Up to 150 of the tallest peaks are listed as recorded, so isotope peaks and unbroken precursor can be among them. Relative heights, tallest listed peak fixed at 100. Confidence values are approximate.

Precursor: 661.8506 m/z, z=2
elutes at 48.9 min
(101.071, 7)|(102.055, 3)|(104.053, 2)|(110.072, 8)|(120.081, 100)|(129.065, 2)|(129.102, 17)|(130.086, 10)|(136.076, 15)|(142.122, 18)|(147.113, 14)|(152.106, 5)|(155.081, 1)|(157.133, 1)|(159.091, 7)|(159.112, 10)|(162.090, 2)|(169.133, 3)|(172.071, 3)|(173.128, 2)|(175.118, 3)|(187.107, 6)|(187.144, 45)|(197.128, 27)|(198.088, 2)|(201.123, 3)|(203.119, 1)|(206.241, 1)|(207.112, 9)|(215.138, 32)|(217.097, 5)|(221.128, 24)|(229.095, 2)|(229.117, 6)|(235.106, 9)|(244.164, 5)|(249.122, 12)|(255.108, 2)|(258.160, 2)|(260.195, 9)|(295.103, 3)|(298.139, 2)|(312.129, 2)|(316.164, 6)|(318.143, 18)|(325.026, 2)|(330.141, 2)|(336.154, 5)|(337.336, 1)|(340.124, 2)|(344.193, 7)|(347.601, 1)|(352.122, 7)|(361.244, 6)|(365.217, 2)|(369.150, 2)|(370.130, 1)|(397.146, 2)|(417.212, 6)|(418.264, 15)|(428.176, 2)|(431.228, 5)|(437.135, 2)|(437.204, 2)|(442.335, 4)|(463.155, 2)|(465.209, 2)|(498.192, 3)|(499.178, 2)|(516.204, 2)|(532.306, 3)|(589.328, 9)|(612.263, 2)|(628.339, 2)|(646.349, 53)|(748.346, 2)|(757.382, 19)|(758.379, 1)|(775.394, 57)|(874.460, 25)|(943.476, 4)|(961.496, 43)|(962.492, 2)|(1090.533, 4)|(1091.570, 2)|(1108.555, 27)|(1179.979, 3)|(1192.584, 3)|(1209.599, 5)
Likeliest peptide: ITFSVEGGNGTLK
Posterior probability: 99%
Modifications: none
Theoretical neutral mass: 1321.6878 Da
Error: -0.9 ppm
Matched intensity: 80%
Bonds covered: 12 of 12
Neutral mass: 1321.687 Da
Residues whose order the peaks leave open: none
Matched peaks: y1 (147.113); y2 (260.195); y3 (361.244); y4 (418.264); y5 (532.306); y6 (589.328); y7 (646.349); y8 (775.394); y9 (874.460); y10 (961.496); y11 (1108.555); y12 (1209.599); b2 (215.138); y1-H2O (129.102); y1-NH3 (130.086); y7-H2O (628.339); y8-H2O (757.382); y10-H2O (943.476); y11-H2O (1090.533); y12-NH3 (1192.584); b2-H2O (197.128); b3-H2O (344.193); b4-H2O (431.228); a2 (187.144); SV-CO internal (159.112); GN internal (172.071); SV internal (187.107); VE-CO internal (201.123); FS-CO internal (207.112); FS-H2O internal (217.097); TF-CO internal (221.128); VE internal (229.117); FS internal (235.106); TF internal (249.122); TFS-H2O internal (318.143); GNGT internal (330.141); TFS internal (336.154); E immonium (102.055); F immonium (120.081); y8-H2O iso1 (758.379); y10 iso1 (962.492)

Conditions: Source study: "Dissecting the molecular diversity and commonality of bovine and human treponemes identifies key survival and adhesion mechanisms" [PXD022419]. Sample details: material: cell pellet. Protein digestion was performed with trypsin. Instrument of acquisition: Q Exactive.